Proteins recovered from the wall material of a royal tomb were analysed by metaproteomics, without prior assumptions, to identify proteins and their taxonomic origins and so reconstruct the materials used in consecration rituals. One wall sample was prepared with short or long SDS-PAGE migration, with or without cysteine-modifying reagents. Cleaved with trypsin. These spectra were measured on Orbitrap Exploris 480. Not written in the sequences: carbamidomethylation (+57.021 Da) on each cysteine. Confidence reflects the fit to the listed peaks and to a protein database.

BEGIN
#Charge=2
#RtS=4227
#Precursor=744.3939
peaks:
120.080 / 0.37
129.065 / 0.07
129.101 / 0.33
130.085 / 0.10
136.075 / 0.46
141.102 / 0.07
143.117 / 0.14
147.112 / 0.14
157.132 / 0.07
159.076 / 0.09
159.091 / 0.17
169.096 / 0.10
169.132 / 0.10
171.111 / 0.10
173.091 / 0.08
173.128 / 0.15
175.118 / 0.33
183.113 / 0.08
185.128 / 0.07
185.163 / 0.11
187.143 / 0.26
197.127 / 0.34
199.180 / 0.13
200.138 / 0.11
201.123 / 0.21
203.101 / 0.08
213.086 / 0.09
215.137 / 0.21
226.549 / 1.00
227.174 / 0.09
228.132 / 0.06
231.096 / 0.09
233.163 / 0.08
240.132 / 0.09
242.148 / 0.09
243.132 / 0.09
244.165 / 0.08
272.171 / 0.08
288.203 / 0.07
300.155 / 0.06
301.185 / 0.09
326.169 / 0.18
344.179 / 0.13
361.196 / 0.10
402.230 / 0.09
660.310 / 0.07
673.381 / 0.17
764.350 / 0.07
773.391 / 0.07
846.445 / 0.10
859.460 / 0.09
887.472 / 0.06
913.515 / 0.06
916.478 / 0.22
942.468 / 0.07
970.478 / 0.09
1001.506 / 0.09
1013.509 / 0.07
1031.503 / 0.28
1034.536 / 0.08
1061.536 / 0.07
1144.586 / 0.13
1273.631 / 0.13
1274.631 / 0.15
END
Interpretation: ITEIDGWGTLTGPK
Assignment confidence: high, 99%
Also possible: none found
Chemical formula: C67H106N16O22; Calculated mass: 1486.7668 Da; Intensity explained: 36%; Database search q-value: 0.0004; Residues whose order the peaks leave open: I1-T2, G8-L10
Ion assignments:
- y1-H2O, 129.10
- y1-NH3, 130.09
- y1, 147.11
- imm(W), 159.09
- a2, 187.14
- b2-H2O, 197.13
- b2, 215.14
- y2, 244.17
- y3, 301.19
- b3-H2O, 326.17
- b3, 344.18
- y4, 402.23
- y7, 673.38
- y8, 859.46
- y9, 916.48
- y10, 1031.50
- y11, 1144.59
- y12, 1273.63
- y12 13C, 1274.63